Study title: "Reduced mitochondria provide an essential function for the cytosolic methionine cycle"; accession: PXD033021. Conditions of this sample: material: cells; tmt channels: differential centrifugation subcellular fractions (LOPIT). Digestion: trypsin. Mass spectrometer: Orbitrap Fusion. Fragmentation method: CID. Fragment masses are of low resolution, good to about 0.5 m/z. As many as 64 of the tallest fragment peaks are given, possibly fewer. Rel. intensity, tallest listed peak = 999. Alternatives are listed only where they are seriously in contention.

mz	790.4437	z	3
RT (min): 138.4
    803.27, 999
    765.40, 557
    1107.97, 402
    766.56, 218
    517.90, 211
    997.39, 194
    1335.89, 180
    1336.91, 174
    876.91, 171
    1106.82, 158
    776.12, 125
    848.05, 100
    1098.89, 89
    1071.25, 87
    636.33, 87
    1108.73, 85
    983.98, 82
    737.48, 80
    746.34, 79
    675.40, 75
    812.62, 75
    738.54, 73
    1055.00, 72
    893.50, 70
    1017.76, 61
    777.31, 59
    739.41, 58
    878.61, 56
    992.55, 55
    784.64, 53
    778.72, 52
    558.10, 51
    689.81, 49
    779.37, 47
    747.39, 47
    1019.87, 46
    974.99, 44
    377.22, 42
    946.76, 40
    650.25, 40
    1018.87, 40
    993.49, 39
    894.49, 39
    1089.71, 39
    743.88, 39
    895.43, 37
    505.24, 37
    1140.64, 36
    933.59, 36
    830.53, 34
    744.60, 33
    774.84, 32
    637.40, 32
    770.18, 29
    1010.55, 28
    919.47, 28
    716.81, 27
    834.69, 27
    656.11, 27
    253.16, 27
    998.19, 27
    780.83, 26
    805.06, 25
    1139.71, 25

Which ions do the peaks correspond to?
y5: 505.24
y5²⁺: 253.16
y7 +GI: 675.40
y9 +FA: 893.50
y10 +V: 992.55
y11 +F: 1139.71
y13 +PV: 1335.89
y15²⁺ +IR: 803.27
y18²⁺ +SAE: 946.76
y19²⁺ +T: 997.39
b1 +[+229.1629]-F: 377.22
b4 +TSA: 636.33
b5 +E: 765.40
b6 +I: 878.61
b7²⁺ +R: 517.90
b12²⁺: 812.62
b13²⁺ +A: 848.05
b14²⁺ +G: 876.91
b16²⁺ +IT: 983.98
y14-H2O²⁺ or a5: 737.48
b4+i: 637.40
b5+i: 766.56
y9+i: 894.49
y10+i: 993.49
y13+i: 1336.91

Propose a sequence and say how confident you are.
[+229.1629]-FTSAEIRPVFVFAGITAASR
Confidence: 99%

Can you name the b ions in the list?
b1, b4, b5, b6, b7, b12, b13, b14 and b16.

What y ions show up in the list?
y5, y7, y9, y10, y11, y13, y15, y18 and y19.